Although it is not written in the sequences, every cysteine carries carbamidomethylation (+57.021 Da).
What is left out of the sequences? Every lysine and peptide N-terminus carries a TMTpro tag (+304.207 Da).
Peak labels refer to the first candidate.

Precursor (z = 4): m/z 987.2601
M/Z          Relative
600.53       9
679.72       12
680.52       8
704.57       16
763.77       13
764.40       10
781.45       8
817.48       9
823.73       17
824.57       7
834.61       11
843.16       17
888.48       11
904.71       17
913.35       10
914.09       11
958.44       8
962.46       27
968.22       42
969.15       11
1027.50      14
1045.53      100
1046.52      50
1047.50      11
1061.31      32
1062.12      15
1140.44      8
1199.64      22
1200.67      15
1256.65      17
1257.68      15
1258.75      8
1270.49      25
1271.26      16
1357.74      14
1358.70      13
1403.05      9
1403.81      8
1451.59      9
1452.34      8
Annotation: 817.48 (y7), 888.48 (y8), 1199.64 (y11), 600.53 (y11++), 1256.65 (y12), 1357.74 (y13), 913.35 (y18++), 1061.31 (y21++), 1140.44 (y23++), 1270.49 (y25++), 1403.05 (y28++), 1451.59 (y29++), 958.44 (b7), 1045.53 (b8), 704.57 (b12++), 834.61 (b14++), 1027.50 (b8-H2O), 1046.52 (b8 iso1), 1200.67 (y11 iso1), 1257.68 (y12 iso1), 1358.70 (y13 iso1)
Candidate: TSAGSYSSPPPAPYSAPQAPALSVTGPITANSEQIAR
Confidence in the match: 90%
Mods: only the fixed ones
Calculated monoisotopic mass: 3945.0081 Da
Error: +0.8 ppm
Explained intensity: 61%
Protein match: TOM1-like protein 2 (TOM1L2, Q6ZVM7)
Residues: 187-223
Observed mass: 3945.011 Da
Order taken from the database: T1-S7, P10-A12, P13-Y14, S15-A16, P17-A19, P20-V24, P27-T29, N31-R37

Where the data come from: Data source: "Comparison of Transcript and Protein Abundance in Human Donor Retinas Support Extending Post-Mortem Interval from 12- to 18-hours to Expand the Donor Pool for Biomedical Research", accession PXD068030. Sample organism: Homo sapiens. Recorded for this sample: material: retina (macular punch inferior to fovea); mixed in multiplex: post-mortem interval 12 h and 18 h, 7 donors; fraction: high pH fraction 24% acetonitrile. The digest was prepared with trypsin. Mass spectrometer: Orbitrap Eclipse. Fragmentation method: CID. Low-resolution MS/MS; allow 0.5 m/z on fragment masses.